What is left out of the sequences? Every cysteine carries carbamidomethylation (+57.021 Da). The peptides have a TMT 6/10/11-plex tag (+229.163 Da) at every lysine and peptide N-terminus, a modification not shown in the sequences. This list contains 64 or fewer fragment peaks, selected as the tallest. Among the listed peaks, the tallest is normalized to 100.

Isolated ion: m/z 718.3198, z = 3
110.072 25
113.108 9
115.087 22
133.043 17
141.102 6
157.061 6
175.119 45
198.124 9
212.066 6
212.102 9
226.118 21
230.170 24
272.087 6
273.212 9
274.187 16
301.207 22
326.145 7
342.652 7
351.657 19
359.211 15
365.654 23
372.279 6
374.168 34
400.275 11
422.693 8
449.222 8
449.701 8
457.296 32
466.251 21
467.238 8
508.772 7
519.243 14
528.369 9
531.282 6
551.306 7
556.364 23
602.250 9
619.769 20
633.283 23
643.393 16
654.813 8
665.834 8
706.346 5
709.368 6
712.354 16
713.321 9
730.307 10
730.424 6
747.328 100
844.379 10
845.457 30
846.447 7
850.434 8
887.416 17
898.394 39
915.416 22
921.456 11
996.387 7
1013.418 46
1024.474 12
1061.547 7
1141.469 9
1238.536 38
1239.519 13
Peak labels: y1 175.119 | y4 466.251 | y6 713.321 | y9 898.394 | y9^2 449.701 | y10 1013.418 | y11 1141.469 | y12 1238.536 | y12^2 619.769 | b1 359.211 | b2 519.243 | b3 633.283 | b4 747.328 | b5 844.379 | b6 915.416 | y4-NH3 449.222 | y10-NH3 996.387 | b4-NH3 730.307 | int. PQ-CO 198.124 | int. NP 212.102 | int. PQ 226.118 | int. NNP 326.145 | immonium H 110.072 | immonium C(cam) 133.043 | intact tag 230.170
Peptide: ECNNPAPQN[Deamidated]GGASCPGHR - near certain
Formula: C82[13C]4H134N29[15N]O31S2 | Theoretical neutral mass: 2151.9377 Da | Mass error: -0.1 ppm | Intensity explained: 53% | Species: Bos taurus | Precursor neutral mass: 2151.938 Da

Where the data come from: Species: Bos taurus. The study asks how the plasma proteome of dairy cows changes during the transition from late pregnancy to early lactation, and whether it differs between over-conditioned (high body condition score) and normal cows. Plasma from 5 cows per group at days -49, +7 and +21 relative to calving was measured by TMT 10plex quantitative proteomics, with a pooled internal standard in each plex. Sample conditions: strain: Holstein; material: blood plasma. Enzyme used for proteolysis: trypsin. The mass spectrometer was Q Exactive Plus.